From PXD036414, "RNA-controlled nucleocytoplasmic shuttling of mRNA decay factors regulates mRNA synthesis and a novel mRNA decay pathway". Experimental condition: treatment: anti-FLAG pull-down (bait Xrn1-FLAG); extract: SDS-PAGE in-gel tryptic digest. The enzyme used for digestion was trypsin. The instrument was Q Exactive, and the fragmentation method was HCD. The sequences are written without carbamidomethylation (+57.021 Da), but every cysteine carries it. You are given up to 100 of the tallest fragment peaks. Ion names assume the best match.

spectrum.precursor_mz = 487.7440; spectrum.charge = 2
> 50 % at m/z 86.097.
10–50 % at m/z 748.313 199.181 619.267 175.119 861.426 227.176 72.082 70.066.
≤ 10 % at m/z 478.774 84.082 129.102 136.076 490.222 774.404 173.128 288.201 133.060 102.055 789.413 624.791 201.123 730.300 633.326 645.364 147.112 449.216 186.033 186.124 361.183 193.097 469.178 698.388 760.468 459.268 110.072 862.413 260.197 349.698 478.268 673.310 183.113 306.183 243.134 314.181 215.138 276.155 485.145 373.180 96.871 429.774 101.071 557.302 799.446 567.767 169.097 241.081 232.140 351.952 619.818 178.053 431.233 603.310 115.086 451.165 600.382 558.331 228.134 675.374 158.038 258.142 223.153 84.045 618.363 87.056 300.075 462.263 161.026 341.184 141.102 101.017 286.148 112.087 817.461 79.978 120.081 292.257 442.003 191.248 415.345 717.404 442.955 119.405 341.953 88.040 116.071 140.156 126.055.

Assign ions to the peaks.
immonium L/I 86.097
y6 748.313
a2 199.181
y5 619.267
b2 227.176
y4 490.222
immonium E 102.055
y6-H2O 730.300
y3 361.183
LE internal 243.134
LE-CO internal 215.138
y2 232.140
immonium E-H2O 84.045
ER internal 286.148
immonium R-NH3 112.087

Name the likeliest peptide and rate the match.
LLEEEERG
Confidence: 0.99
Could also be: none

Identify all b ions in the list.
b2.

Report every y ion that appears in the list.
y2, y3, y4, y5 and y6.

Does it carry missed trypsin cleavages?
No cut occurred after R7, so the count is 1.